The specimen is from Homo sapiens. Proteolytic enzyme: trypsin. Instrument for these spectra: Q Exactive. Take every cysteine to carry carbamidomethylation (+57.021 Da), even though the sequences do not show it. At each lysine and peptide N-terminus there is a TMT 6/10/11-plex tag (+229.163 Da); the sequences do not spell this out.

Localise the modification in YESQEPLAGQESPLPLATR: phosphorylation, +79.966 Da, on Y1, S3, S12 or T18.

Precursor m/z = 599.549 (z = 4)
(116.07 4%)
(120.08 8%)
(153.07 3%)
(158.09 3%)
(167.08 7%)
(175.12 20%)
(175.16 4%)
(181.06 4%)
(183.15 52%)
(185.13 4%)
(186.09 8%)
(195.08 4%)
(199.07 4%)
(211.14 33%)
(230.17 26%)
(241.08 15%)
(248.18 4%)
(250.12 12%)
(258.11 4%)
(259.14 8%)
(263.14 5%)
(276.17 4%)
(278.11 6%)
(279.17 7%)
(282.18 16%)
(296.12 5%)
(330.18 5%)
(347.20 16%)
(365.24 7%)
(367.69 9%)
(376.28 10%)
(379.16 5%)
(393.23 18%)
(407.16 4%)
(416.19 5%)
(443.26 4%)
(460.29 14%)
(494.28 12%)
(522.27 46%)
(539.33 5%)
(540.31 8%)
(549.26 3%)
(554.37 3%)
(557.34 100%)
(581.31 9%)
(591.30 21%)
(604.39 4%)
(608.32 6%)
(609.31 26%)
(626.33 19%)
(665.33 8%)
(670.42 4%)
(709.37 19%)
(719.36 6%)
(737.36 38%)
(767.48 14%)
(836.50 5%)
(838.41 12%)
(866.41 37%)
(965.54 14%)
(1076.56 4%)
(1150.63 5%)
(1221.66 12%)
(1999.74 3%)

There is a fit between y3 at 347.20, y4 at 460.29 and y5 at 557.34 and S12, and none between y3 at 347.20, y4 at 460.29 and y5 at 557.34 and T18. The signal assigned to b3 at 609.31, b4 at 737.36 and b5 at 866.41 is compatible with S12 and not with S3. Take b2 at 522.27, b4 at 737.36 and b5 at 866.41: this evidence fits S12 and not Y1. The modification sits at S12, so the peptide is YESQEPLAGQES[Phospho]PLPLATR.

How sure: 99%
Labelled peaks: y1 = 175.12 | y2 = 276.17 | y3 = 347.20 | y4 = 460.29 | y5 = 557.34 | y5^2 = 279.17 | y6 = 670.42 | y7 = 767.48 | b1 = 393.23 | b2 = 522.27 | b3 = 609.31 | b4 = 737.36 | b5 = 866.41 | y1-NH3 = 158.09 | y2-NH3 = 259.14 | y3-NH3 = 330.18 | y4-NH3 = 443.26 | y5-H2O = 539.33 | y5-NH3 = 540.31 | y8-H3PO4 = 836.50 | y9-H3PO4 = 965.54 | y11-H3PO4 = 1150.63 | y12-H3PO4 = 1221.66 | b3-H2O = 591.30 | b4-H2O = 719.36 | a1 = 365.24 | a2 = 494.28 | a3 = 581.31 | a4 = 709.37 | a5 = 838.41 | internal PL-CO = 183.15 | internal LA = 185.13 | internal GQ = 186.09 | internal PL = 211.14 | internal QE = 258.11 | internal PLA = 282.18 | whole tag = 230.17